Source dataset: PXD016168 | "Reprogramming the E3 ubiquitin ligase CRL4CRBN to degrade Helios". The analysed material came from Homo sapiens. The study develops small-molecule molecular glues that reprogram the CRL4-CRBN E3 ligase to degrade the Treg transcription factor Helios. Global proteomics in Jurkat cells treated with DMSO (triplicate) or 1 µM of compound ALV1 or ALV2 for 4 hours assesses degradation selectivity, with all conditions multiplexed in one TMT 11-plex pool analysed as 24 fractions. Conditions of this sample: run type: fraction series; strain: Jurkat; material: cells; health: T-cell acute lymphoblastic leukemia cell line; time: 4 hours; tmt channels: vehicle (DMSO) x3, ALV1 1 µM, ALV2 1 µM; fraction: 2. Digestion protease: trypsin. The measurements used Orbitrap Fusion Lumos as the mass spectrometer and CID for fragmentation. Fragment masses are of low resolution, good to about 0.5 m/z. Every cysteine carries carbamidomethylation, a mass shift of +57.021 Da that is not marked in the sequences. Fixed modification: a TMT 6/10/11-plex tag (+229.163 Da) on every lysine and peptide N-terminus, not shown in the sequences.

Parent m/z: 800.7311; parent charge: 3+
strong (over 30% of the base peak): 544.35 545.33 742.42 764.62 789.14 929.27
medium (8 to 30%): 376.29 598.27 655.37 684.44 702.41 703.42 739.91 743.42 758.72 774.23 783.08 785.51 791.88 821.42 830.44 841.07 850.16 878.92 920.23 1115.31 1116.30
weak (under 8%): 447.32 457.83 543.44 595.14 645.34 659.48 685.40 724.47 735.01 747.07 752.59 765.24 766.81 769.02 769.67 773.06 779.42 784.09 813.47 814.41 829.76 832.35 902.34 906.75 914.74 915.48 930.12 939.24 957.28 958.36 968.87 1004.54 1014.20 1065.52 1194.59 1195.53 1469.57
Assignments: y1 +K = 376.29, y2 +A = 447.32, y3 +P = 544.35, y4 +T = 645.34, y5 +G = 702.41, b5 = 655.37, b6 +S = 742.42, b9 +PPE = 1065.52, b10 +E = 1194.59, b13++ +GGC = 735.01, b14++ +T = 785.51, b15++ +E = 850.16, b17++ +GT = 929.27, y5-H2O = 684.44, y6-H2O = 813.47, y7-NH3 = 915.48, b15-H2O++ = 841.07, b4 or b10++ = 598.27, y3 iso1 = 545.33, y5 iso1 = 703.42, b6 iso1 = 743.42
Proposed peptide: PEAAGSPPEEGGCTEGTPAK
Confidence: confident
Modified residues: only the fixed ones | Calculated monoisotopic mass: 2399.1680 Da | Mass error: +1.4 ppm | Explained intensity: 57% | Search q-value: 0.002 | Protein: Rho GTPase-activating protein 45 (ARHGAP45, Q92619) | Protein positions: 587-606 | Species: Homo sapiens | Precursor neutral mass: 2399.171 Da | Residues the ladder does not order: P1-G5, P7-E9, G11-C13